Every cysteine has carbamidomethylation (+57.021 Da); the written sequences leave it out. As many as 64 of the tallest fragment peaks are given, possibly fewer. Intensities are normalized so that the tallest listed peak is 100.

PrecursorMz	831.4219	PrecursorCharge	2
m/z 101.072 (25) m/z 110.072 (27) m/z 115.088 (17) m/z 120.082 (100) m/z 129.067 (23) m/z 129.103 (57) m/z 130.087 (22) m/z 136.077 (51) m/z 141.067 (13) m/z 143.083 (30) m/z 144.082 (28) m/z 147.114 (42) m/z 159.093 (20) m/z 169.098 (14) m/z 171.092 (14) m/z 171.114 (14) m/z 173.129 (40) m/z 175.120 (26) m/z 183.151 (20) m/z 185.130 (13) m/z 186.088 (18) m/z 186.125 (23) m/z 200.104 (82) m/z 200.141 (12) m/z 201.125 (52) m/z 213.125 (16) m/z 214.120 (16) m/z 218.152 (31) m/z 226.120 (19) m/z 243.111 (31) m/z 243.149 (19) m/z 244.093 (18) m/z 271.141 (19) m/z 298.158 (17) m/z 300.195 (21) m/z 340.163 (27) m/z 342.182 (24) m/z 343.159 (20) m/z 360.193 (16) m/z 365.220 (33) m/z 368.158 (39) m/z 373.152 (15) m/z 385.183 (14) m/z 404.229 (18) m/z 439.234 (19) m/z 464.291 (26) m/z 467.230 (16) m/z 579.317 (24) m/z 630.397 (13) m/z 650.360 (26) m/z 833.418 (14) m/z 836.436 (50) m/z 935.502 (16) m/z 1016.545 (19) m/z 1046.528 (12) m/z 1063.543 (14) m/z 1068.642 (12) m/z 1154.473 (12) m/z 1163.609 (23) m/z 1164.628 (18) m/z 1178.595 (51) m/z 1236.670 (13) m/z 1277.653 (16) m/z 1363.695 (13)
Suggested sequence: AAGANVDQVWADVFAK - 0.99
Calculated monoisotopic mass: 1660.8209 Da
Explained intensity: 64%
Bond coverage: 13 of 15
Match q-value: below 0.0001
Peaks accounted for:
m/z 101.072 (25) [Imm-Q] m/z 110.072 (27) [none] m/z 115.088 (17) [a2] m/z 120.082 (100) [Imm-F] m/z 129.067 (23) [internal AG] m/z 129.103 (57) [y1-H2O] m/z 130.087 (22) [y1-NH3] m/z 136.077 (51) [none] m/z 141.067 (13) [none] m/z 143.083 (30) [b2] m/z 144.082 (28) [none] m/z 147.114 (42) [y1] m/z 159.093 (20) [Imm-W] m/z 169.098 (14) [none] m/z 171.092 (14) [none] m/z 171.114 (14) [none] m/z 173.129 (40) [none] m/z 175.120 (26) [none] m/z 183.151 (20) [none] m/z 185.130 (13) [none] m/z 186.088 (18) [internal AN] m/z 186.125 (23) [internal NV-CO] m/z 200.104 (82) [b3] m/z 200.141 (12) [y2-H2O] m/z 201.125 (52) [y2-NH3] m/z 213.125 (16) [none] m/z 214.120 (16) [internal NV] m/z 218.152 (31) [y2] m/z 226.120 (19) [none] m/z 243.111 (31) [internal GAN] m/z 243.149 (19) [a4] m/z 244.093 (18) [internal DQ] m/z 271.141 (19) [b4] m/z 298.158 (17) [none] m/z 300.195 (21) [none] m/z 340.163 (27) [none] m/z 342.182 (24) [internal GANV] m/z 343.159 (20) [none] m/z 360.193 (16) [none] m/z 365.220 (33) [y3] m/z 368.158 (39) [b5-NH3] m/z 373.152 (15) [internal WAD] m/z 385.183 (14) [b5] m/z 404.229 (18) [none] m/z 439.234 (19) [none] m/z 464.291 (26) [y4] m/z 467.230 (16) [b6-NH3] m/z 579.317 (24) [y5] m/z 630.397 (13) [none] m/z 650.360 (26) [y6] m/z 833.418 (14) [none] m/z 836.436 (50) [y7] m/z 935.502 (16) [y8] m/z 1016.545 (19) [none] m/z 1046.528 (12) [y9-NH3] m/z 1063.543 (14) [none] m/z 1068.642 (12) [none] m/z 1154.473 (12) [none] m/z 1163.609 (23) [none] m/z 1164.628 (18) [none] m/z 1178.595 (51) [y10] m/z 1236.670 (13) [none] m/z 1277.653 (16) [y11] m/z 1363.695 (13) [none]

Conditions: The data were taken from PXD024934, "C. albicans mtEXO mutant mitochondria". Source species: Candida albicans. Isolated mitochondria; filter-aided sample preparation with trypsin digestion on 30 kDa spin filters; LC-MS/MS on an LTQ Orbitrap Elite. Digested with trypsin. Spectra were acquired by HCD fragmentation; the instrument was LTQ Orbitrap Elite.